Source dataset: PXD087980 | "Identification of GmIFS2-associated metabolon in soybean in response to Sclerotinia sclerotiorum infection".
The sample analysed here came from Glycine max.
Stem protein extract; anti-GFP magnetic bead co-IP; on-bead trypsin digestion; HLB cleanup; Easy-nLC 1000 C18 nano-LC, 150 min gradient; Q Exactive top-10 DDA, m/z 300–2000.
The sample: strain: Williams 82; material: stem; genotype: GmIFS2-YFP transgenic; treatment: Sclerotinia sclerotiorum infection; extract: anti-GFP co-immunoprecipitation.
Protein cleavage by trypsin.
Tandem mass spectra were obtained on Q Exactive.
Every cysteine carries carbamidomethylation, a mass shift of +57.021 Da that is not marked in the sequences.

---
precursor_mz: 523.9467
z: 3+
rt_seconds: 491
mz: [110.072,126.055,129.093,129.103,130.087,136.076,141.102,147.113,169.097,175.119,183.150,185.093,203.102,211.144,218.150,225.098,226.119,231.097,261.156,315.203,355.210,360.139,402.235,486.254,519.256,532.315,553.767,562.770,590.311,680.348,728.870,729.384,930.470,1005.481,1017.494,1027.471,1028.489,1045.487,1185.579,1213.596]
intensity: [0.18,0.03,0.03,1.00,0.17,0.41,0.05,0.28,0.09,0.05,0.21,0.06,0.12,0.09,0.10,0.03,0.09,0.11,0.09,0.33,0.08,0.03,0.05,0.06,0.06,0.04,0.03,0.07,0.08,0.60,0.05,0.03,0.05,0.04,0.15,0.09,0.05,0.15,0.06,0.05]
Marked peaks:
- y1+, 147.113
- y2+, 218.150
- y3+, 315.203
- y4+, 402.235
- y11+, 1005.481
- y14++, 680.348
- y15++, 728.870
- y15+++, 486.254
- b2+, 211.144
- y1-H2O+, 129.103
- y1-NH3+, 130.087
- a2+, 183.150
- internal PTR, 355.210
Candidate peptides:
* LPPTRPSASSSSSPAK (highly likely, 90%)
Formula: C66H112N20O24
Calculated mass: 1568.8158 Da
Precursor error: +1.5 ppm
Matched intensity: 58%
Backbone bonds with an ion: 7 of 15
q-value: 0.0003